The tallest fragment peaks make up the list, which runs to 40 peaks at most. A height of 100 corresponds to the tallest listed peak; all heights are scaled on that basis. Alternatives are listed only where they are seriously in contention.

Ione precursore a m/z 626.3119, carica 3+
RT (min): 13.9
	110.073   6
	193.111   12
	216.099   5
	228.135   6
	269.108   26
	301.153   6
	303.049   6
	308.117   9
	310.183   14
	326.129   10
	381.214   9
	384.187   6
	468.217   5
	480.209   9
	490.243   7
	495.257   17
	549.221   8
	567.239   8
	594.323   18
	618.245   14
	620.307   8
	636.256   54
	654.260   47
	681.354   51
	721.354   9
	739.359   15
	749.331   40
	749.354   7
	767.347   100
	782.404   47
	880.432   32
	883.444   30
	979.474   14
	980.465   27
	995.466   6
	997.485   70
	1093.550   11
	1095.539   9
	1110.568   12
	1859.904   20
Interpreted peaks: y3+ = 381.214 | y4+ = 495.257 | y5+ = 594.323 | y6+ = 681.354 | y7+ = 782.404 | y8+ = 883.444 | y9+ = 997.485 | y10+ = 1110.568 | b2+ = 269.108 | b3+ = 326.129 | b5+ = 480.209 | b6+ = 567.239 | b7+ = 654.260 | b8+ = 767.347 | b9+ = 880.432 | b11+ = 1095.539 | y9-H2O+ = 979.474 | y9-NH3+ = 980.465 | y9-H2O++ = 490.243 | y10-NH3+ = 1093.550 | b3-H2O+ = 308.117 | b6-H2O+ = 549.221 | b7-H2O+ = 636.256 | b8-H2O+ = 749.331 | a8+ = 739.359 | p-H2O+++ = 620.307 | NT internal = 216.099 | IN internal = 228.135 | SVN internal = 301.153 | immonium H = 110.073
Match: HMGPGSSIINTTSVNAYK [99%]
Modifications: none; Calculated mass: 1875.9149 Da; Share of listed intensity explained: 88%; Bonds covered: 13 of 17; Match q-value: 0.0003; Observed mass: 1875.914 Da; Order not fixed by the main ion series: H1-M2, P4-G5, A16-K18

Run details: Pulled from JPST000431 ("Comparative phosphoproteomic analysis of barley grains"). The sample: organism: Hordeum vulgare; material: seed embryo; extract: phosphopeptide enrichment (HAMMOC). Proteolytic enzyme: trypsin. MS instrument: TripleTOF 5600.